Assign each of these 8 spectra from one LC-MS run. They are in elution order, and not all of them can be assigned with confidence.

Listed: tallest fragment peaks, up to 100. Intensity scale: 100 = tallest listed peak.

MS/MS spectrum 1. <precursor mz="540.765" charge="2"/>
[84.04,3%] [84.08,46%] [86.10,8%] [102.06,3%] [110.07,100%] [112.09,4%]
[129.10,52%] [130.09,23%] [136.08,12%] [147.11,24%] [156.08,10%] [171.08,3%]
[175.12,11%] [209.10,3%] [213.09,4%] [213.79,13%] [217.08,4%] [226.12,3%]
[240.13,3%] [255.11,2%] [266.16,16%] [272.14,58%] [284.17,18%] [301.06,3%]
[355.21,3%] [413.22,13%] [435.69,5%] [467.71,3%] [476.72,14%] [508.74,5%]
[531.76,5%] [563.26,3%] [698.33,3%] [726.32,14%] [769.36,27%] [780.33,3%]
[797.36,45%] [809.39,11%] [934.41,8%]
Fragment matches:
* 84.08 = immonium K-NH3
* 110.07 = immonium H
* 112.09 = immonium R-NH3
* 129.10 = y1-H2O+
* 130.09 = y1-NH3+
* 136.08 = immonium Y
* 147.11 = y1+
* 209.10 = int AH
* 255.11 = b2-NH3+
* 266.16 = y2-H2O+
* 272.14 = b2+
* 284.17 = y2+
* 355.21 = y3+
* 467.71 = b8++
* 531.76 = p-H2O++
* 563.26 = b5+
* 698.33 = a6+
* 726.32 = b6+
* 769.36 = a7+
* 780.33 = b7-NH3+
* 797.36 = b7+
* 809.39 = y7+
* 934.41 = b8+
Hits:
1. RN[Deamidated]GFSYAHK - secure
Calculated mass: 1079.5148 Da; Source protein: Actin-modulator (DPMN_004108, A0A9D4RVD9); Observed mass: 1079.515 Da; Order not fixed by the main ion series: R1-N2, G3-S5

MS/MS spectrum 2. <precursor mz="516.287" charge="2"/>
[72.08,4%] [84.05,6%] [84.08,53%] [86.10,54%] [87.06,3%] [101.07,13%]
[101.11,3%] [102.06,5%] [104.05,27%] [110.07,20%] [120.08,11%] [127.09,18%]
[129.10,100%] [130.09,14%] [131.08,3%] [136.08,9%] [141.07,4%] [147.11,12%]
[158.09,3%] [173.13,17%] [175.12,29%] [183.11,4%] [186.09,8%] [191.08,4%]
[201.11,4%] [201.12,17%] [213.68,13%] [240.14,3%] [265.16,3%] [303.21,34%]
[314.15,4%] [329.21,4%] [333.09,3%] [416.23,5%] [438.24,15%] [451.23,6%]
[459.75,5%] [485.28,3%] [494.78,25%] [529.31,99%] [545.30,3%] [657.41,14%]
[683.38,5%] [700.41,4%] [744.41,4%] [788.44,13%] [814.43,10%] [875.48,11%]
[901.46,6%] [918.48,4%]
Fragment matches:
* 84.05 = immonium E-H2O
* 84.08 = immonium K-NH3
* 86.10 = immonium L/I
* 101.11 = immonium K
* 102.06 = immonium E
* 104.05 = immonium M
* 158.09 = y1-NH3+
* 173.13 = a2+
* 175.12 = y1+
* 183.11 = b2-H2O+
* 201.12 = b2+
* 265.16 = y4++
* 303.21 = y2+
* 314.15 = b3-H2O+
* 416.23 = y6++
* 451.23 = y7-NH3++
* 459.75 = y7++
* 529.31 = y4+
* 683.38 = y5-NH3+
* 700.41 = y5+
* 814.43 = y6-NH3+
* 901.46 = y7-NH3+
* 918.48 = y7+
Hits:
1. LSMK[Carbamyl]PEKR - probable
Calculated mass: 1030.5593 Da; Observed mass: 1030.559 Da; Order not fixed by the main ion series: P5-E6

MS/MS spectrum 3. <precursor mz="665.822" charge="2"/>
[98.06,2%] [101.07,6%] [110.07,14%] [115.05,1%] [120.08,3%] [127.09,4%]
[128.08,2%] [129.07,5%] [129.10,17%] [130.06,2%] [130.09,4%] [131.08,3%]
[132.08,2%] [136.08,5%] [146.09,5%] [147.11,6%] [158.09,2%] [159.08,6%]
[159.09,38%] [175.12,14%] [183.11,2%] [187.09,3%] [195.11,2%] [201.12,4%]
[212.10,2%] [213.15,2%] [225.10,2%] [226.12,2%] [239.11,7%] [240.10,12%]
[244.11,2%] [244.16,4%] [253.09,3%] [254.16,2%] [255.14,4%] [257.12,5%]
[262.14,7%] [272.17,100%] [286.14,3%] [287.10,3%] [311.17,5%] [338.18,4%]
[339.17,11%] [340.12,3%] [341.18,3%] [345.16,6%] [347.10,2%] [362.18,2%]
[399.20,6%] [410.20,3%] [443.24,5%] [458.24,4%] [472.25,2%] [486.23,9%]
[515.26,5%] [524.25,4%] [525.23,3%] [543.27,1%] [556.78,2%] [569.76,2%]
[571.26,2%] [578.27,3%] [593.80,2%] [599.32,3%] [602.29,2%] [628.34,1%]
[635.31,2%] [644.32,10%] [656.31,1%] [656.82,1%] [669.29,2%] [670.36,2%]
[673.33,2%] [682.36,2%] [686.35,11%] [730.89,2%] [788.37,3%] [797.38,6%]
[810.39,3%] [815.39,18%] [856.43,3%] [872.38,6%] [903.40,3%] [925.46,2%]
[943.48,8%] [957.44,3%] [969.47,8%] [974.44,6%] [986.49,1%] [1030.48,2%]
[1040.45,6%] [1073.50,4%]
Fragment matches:
* 101.07 = a1+
* 129.07 = int GA
* 158.09 = y1-NH3+
* 175.12 = y1+
* 239.11 = b2-H2O+
* 240.10 = b2-NH3+
* 254.16 = y2-H2O+
* 255.14 = y2-NH3+
* 257.12 = b2+
* 272.17 = y2+
* 286.14 = int VAD
* 338.18 = b3-H2O+
* 339.17 = b3-NH3+
* 347.10 = int ADC[Carbamidomethyl]
* 410.20 = b4-NH3+
* 458.24 = y4+
* 515.26 = y5+
* 524.25 = b5-H2O+
* 525.23 = b5-NH3+
* 628.34 = y6+
* 656.31 = p-H2O++
* 788.37 = y7+
* 903.40 = y8+
* 974.44 = y9+
* 1040.45 = b10-H2O+
* 1073.50 = y10+
Hits:
1. QQVADC[Carbamidomethyl]IGADPR selected as M+1 - probable
Calculated mass: 1328.6143 Da; Source protein: cysteine desulfurase (DPMN_070462, A0A9D3Z366); Observed mass: 1329.629 Da (M+1 peak); Order not fixed by the main ion series: A9-D10

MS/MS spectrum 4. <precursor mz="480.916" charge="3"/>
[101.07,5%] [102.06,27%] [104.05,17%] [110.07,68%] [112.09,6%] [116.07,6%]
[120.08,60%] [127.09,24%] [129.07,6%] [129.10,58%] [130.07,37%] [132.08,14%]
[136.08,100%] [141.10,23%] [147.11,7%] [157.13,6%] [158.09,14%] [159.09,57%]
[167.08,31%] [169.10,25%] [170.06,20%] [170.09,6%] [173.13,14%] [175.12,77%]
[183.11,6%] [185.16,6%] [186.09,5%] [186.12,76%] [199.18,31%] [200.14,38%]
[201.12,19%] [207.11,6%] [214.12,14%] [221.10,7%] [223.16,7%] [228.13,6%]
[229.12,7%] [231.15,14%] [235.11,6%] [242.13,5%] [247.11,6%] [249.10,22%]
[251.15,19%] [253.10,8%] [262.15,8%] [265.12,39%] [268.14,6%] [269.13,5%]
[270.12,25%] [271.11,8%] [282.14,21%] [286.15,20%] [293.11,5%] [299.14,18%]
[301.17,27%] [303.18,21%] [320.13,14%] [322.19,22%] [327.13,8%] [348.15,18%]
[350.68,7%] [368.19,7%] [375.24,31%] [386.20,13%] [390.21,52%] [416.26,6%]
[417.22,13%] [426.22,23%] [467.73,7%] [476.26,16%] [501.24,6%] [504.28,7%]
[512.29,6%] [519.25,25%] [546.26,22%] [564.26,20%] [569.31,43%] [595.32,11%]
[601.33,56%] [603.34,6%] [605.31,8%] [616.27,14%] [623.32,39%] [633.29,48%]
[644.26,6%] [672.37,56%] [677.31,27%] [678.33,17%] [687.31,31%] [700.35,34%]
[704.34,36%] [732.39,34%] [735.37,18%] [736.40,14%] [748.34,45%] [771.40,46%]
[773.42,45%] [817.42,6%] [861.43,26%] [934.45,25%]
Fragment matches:
* 101.07 = immonium Q
* 102.06 = immonium E
* 112.09 = immonium R-NH3
* 120.08 = immonium F
* 158.09 = y1-NH3+
* 175.12 = y1+
* 286.15 = y2-NH3+
* 303.18 = y2+
* 348.15 = int FAE
* 390.21 = y3+
* 476.26 = b4+
* 501.24 = y4-H2O+
* 519.25 = y4+
* 595.32 = a5+
* 605.31 = b5-H2O+
* 616.27 = y5-NH3+
* 623.32 = b5+
* 633.29 = y5+
* 687.31 = y6-NH3+
* 704.34 = y6+
* 736.40 = b6+
* 817.42 = y7+
Hits:
1. KFAEFLANESQR selected as M+1 - secure
Calculated mass: 1438.7205 Da; Source protein: Coatomer subunit epsilon (DPMN_073255, A0A9D4BYP7); Observed mass: 1439.726 Da (M+1 peak); Order not fixed by the main ion series: K1-E4

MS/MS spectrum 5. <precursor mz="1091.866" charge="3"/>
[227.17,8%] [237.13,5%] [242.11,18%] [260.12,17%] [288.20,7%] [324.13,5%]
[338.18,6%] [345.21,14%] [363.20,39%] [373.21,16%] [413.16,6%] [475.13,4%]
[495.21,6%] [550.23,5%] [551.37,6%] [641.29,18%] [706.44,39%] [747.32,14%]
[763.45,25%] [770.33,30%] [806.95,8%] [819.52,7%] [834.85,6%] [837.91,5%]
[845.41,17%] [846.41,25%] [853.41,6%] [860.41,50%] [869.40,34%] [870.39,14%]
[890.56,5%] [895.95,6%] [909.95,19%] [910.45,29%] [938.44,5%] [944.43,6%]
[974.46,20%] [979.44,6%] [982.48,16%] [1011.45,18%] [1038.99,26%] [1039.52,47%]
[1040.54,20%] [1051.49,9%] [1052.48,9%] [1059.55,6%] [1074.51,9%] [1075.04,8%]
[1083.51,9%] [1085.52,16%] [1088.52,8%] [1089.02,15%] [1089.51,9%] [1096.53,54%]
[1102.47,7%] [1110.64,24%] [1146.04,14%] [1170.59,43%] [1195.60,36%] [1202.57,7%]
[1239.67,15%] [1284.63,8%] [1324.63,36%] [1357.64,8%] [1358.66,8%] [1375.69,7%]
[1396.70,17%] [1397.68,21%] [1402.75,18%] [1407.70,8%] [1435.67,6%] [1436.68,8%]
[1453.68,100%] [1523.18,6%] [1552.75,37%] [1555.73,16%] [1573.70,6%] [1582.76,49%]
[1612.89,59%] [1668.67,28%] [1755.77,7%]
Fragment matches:
* 227.17 = b2+
* 237.13 = int HV
* 324.13 = int GEH
* 363.20 = y3+
* 551.37 = b5+
* 641.29 = y5+
* 763.45 = b7+
* 770.33 = y6+
* 845.41 = y14++
* 860.41 = b15++
* 869.40 = y7+
* 909.95 = b16++
* 910.45 = b16++ 13C
* 938.44 = y16++
* 974.46 = b17++
* 982.48 = y8+
* 1038.99 = b18++
* 1051.49 = y18++
* 1085.52 = p-NH3+++
* 1088.52 = b19++
* 1089.02 = b19++ 13C
* 1096.53 = y9+
* 1170.59 = b10+
* 1195.60 = y10+
* 1324.63 = y11+
* 1396.70 = b12+
* 1397.68 = b24++
* 1435.67 = y12-H2O+
* 1436.68 = b13-NH3+
* 1453.68 = y12+
* 1523.18 = y26++
* 1552.75 = y13+
* 1582.76 = b14+
Hits:
1. LLPARPDFEMPEGEHVEEVNLVEYDSTR selected as M+2 - secure
Calculated mass: 3270.5503 Da; Source protein: Uncharacterized protein (DPMN_175636, A0A9D4IHF7); Observed mass: 3272.576 Da (M+2 peak); Order not fixed by the main ion series: P3-R5, P6-D7, F8-M10, P11-E12, G13-E14, S26-R28

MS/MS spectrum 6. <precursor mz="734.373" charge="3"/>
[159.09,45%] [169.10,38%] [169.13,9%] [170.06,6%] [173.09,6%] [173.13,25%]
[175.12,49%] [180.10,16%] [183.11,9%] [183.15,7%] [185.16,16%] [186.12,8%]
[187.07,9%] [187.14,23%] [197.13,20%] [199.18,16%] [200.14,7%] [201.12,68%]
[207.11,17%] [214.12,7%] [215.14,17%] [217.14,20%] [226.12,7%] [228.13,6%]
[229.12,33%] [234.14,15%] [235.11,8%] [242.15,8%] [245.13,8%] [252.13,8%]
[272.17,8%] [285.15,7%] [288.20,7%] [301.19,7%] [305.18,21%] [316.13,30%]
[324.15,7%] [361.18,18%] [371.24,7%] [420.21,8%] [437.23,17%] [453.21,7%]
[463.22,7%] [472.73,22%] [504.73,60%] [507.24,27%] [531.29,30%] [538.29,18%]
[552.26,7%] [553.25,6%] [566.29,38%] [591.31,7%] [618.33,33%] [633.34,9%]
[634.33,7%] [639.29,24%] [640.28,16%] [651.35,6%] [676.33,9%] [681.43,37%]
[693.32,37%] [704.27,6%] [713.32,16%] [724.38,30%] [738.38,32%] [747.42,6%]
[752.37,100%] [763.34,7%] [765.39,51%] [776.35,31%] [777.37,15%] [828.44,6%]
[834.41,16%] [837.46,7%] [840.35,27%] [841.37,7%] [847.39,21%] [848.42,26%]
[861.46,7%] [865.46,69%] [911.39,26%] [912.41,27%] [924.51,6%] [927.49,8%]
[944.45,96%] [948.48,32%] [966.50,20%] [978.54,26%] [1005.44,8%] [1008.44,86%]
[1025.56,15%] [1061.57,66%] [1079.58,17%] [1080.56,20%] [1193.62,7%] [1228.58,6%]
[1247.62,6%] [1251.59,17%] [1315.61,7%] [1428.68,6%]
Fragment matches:
* 159.09 = immonium W
* 169.10 = int PA
* 173.13 = a2+
* 183.11 = b2-H2O+
* 187.07 = int DA
* 187.14 = int LT-CO
* 197.13 = int LT-H2O
* 201.12 = b2+
* 215.14 = int LT
* 229.12 = int DI
* 234.14 = y2+
* 305.18 = y3+
* 316.13 = int PAM[Oxidation]
* 324.15 = int HW
* 420.21 = y4+
* 437.23 = int IHW
* 453.21 = int SDIH
* 472.73 = y9-CH4SO++
* 504.73 = y9++
* 507.24 = y5+
* 531.29 = b9-H2O++
* 538.29 = a5+
* 552.26 = y10-H2O++
* 566.29 = b5+
* 693.32 = y6+
* 704.27 = int PAM[Oxidation]WSD
* 724.38 = a6+
* 752.37 = b6+
* 776.35 = y7-CH4SO+
* 837.46 = a7+
* 840.35 = y7+
* 847.39 = y8-CH4SO+
* 865.46 = b7+
* 911.39 = y8+
* 944.45 = y9-CH4SO+
* 978.54 = b8+
* 1008.44 = y9+
* 1061.57 = b9-H2O+
* 1079.58 = b9+
Hits:
1. ISDIHWILTIPAM[Oxidation]WSDASK selected as M+1 - secure
Calculated mass: 2199.1034 Da; Observed mass: 2200.097 Da (M+1 peak); Order not fixed by the main ion series: I1-S2, D3-H5, S18-K19

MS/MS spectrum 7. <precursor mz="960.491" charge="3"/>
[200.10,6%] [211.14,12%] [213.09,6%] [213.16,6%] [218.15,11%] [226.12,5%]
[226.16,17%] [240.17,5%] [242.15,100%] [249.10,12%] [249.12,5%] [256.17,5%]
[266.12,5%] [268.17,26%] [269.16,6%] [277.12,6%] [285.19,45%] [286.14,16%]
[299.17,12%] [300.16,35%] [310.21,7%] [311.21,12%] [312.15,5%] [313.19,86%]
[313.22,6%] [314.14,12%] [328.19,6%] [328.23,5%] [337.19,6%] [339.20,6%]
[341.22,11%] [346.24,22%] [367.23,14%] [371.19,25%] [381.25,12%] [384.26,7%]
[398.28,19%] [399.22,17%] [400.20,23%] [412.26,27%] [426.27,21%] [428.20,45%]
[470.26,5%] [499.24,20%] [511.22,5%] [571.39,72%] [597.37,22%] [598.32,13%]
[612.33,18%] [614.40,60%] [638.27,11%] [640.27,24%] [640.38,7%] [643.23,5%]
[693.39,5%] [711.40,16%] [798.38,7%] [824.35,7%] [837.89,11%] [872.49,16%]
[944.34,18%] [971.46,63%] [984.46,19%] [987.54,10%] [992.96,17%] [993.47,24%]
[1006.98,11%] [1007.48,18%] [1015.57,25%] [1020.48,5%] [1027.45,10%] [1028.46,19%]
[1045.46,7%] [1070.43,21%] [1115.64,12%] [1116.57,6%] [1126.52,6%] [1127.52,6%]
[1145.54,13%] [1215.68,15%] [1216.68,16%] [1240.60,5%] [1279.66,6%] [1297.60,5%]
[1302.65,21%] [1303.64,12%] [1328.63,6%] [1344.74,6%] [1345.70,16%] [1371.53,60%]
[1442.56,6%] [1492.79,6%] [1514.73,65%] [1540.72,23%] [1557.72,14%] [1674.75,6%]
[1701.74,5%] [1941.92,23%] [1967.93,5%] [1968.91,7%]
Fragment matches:
* 249.10 = b2-NH3+
* 266.12 = b2+
* 638.27 = b5-NH3+
* 824.35 = b6-NH3+
* 1015.57 = y9+
* 1027.45 = b8-H2O+
* 1028.46 = b8-H2O+ 13C
* 1045.46 = b8+
* 1126.52 = b9-H2O+
* 1127.52 = b9-NH3+
* 1215.68 = y11+
* 1216.68 = y11+ 13C
* 1240.60 = b10-NH3+
* 1344.74 = y12+
Hits:
1. QHNFQWFGVLEFETVEEAQAVLKK selected as M+2 - uncertain
Observed mass: 2878.451 Da (M+2 peak)

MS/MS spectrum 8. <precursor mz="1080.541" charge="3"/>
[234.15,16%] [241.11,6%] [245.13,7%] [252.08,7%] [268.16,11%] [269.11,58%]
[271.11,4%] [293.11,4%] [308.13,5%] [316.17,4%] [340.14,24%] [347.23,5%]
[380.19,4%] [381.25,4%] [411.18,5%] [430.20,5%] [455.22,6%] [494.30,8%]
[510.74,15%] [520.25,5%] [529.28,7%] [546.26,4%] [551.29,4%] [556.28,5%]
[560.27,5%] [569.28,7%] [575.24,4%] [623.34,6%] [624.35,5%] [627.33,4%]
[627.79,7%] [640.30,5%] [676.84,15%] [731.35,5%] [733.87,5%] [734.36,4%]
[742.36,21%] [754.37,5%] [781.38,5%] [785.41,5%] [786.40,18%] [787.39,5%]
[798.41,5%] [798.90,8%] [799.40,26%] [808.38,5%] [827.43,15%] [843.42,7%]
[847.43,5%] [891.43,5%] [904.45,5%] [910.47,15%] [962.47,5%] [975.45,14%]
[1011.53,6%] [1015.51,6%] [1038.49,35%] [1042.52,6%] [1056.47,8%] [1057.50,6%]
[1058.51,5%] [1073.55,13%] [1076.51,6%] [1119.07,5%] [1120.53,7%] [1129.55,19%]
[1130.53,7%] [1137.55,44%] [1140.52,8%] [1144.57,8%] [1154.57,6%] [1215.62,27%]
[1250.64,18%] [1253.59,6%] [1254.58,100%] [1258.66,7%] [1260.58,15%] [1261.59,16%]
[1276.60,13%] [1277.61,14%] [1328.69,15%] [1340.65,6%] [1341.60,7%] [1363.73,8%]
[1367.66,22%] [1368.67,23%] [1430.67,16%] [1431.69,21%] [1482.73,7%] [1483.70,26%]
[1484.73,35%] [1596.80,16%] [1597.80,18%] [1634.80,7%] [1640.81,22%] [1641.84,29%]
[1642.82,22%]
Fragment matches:
* 234.15 = y2+
* 241.11 = a2+
* 268.16 = int PLG
* 269.11 = b2+
* 340.14 = b3+
* 347.23 = y3+
* 381.25 = int LPLG
* 411.18 = b4+
* 494.30 = y4+
* 556.28 = y9-H2O++
* 623.34 = y5+
* 742.36 = b14++
* 786.40 = y6+
* 798.90 = b15++
* 799.40 = b15++ 13C
* 843.42 = b7+
* 847.43 = b16++
* 1042.52 = y18++
* 1073.55 = p-H2O+++
* 1129.55 = y9+
* 1260.58 = y10+
* 1261.59 = y10+ 13C
* 1368.67 = b13+
* 1430.67 = y12+
* 1483.70 = b14+
* 1596.80 = b15+
* 1597.80 = b15+ 13C
* 1640.81 = y14+
Hits:
1. MHAAYIRPGGVSQDLPLGLMDDIYEFISK selected as M+3 - secure
Calculated mass: 3235.6046 Da; Source protein: Complex I-49kD (DPMN_058193, A0A9D4C1B5); Observed mass: 3238.601 Da (M+3 peak); Order not fixed by the main ion series: M1-H2, Y5-R7, P8-V11, S12-Q13, G18-L19, D21-I23, S28-K29

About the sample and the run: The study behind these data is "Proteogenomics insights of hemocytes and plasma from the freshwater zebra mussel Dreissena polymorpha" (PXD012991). Species of origin: Dreissena polymorpha. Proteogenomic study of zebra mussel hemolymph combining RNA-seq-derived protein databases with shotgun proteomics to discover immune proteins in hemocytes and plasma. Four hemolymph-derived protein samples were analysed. enzyme=trypsin. The peptides were measured on Q Exactive.